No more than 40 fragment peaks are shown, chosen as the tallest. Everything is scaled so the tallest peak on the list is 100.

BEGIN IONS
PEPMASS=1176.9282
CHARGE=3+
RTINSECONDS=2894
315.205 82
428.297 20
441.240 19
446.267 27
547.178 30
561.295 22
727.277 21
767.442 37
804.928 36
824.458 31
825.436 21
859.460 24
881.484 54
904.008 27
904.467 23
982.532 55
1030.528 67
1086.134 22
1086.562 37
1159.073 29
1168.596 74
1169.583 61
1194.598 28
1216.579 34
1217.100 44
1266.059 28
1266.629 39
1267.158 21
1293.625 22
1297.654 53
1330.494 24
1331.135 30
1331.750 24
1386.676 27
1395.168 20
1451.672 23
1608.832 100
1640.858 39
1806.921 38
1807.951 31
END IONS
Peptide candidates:
1. WSGPLSLQEVDEQPQH[Carbamidomethyl]PLHVTYAGAAVDELGK: 35%
Interpreted peaks:
446.267,y4
561.295,y5
859.460,y9
1030.528,y19^2
1159.073,y21^2
1194.598,y12
1216.579,y22^2
1451.672,b13-18
1640.858,y16

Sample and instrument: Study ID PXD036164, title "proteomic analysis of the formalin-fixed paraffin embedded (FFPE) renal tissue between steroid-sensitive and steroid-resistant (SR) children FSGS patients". Origin (species): Homo sapiens. Pediatric focal segmental glomerulosclerosis patients were compared by steroid response to find proteins and pathways linked to steroid resistance. Formalin-fixed paraffin-embedded renal biopsies from steroid-sensitive and steroid-resistant patients were profiled by label-free LC-MS/MS proteomics. The digestion used trypsin. Tandem mass spectra were obtained on Q Exactive HF by means of HCD fragmentation.